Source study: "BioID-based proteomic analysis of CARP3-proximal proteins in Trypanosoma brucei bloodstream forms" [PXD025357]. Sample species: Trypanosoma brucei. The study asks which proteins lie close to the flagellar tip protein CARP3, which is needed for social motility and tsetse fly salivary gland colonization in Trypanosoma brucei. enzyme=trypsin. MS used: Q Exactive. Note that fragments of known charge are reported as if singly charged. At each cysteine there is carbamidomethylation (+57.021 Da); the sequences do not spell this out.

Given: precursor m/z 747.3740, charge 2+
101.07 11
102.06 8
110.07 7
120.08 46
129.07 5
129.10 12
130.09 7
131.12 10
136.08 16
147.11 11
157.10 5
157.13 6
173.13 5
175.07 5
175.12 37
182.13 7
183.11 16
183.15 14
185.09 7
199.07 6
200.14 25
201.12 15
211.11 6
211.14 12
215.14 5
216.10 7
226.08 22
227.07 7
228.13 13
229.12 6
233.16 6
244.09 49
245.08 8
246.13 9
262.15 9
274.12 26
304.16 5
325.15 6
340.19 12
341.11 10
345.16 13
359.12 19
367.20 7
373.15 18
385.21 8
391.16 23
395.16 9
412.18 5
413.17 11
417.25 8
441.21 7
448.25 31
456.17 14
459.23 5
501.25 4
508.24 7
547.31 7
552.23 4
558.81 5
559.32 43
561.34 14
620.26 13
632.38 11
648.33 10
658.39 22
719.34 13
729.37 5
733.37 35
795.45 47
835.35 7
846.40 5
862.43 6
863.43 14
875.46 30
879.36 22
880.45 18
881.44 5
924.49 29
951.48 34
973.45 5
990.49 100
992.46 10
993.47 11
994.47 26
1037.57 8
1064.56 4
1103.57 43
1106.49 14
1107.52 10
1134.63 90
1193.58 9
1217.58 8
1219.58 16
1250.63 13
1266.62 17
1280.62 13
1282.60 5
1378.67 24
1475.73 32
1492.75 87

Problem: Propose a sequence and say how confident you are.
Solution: QVDSLAFGESAELK (99%)

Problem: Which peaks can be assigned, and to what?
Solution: a1+ 101.07, Imm-E 102.06, Imm-F 120.08, y1-H2O+ 129.10, y1-NH3+ 130.09, y1+ 147.11, a2+ 200.14, b2-NH3+ 211.11, b2+ 228.13, b3-H2O+ 325.15, y7++ 367.20, b4-H2O+ 412.18, b4-NH3+ 413.17, y5+ 547.31, y7+ 733.37, y8-H2O+ 862.43, y8+ 880.45, y9+ 951.48, y10+ 1064.56, y12+ 1266.62

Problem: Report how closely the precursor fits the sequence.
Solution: The calculated m/z is 747.3777, so the error is -5.0 ppm.

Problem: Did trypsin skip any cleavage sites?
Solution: Zero missed sites.

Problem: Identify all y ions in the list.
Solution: y1, y5, y7, y8, y9, y10 and y12.